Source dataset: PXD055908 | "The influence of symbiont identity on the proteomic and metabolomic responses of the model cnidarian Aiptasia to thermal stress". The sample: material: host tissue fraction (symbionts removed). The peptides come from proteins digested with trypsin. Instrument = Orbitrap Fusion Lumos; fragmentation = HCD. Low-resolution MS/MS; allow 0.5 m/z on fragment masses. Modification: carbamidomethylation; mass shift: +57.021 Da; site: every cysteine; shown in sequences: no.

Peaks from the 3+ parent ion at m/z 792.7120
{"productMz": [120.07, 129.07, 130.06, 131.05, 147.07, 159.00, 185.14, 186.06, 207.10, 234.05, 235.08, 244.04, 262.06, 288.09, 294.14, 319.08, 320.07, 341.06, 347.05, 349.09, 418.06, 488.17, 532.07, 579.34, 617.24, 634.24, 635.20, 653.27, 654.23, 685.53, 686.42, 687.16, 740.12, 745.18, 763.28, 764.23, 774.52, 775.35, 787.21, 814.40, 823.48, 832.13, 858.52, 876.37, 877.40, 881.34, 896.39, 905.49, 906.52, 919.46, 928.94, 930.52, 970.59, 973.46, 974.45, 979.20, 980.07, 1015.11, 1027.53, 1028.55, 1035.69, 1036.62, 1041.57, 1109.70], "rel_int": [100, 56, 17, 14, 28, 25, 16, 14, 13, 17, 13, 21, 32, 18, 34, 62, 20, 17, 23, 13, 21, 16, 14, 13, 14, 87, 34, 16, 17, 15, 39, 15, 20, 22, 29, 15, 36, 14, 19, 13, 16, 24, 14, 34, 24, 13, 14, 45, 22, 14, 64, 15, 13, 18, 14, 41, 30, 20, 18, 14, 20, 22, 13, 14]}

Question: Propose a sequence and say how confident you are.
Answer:
1. ASFNFFDKDENGKLEPNEFK (99%)

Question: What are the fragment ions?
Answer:
120.07 → immonium F
634.24 → y5
129.07 → y1-H2O
905.49 → y15++
979.20 → y16++
774.52 → y13++
635.20 → y5 13C
876.37 → y7
294.14 → y2
763.28 → y6
147.07 → y1
159.00 → b2
832.13 → y14++
877.40 → y7 13C
288.09 → b3-H2O
653.27 → y11++ or y16+++
764.23 → y6 13C
1109.70 → y18++
617.24 → y5-NH3
579.34 → y10-H2O++

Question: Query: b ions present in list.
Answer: b2.

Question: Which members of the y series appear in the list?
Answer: y1, y2, y5, y6, y7, y13, y14, y15, y16 and y18.

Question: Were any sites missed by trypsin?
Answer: Cleavage was missed after K8 and K13, for a total of 2.

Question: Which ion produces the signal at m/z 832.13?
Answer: The signal at m/z 832.13 corresponds to y14++, namely the last 14 residues (DKDENGKLEPNEFK), charge 2+.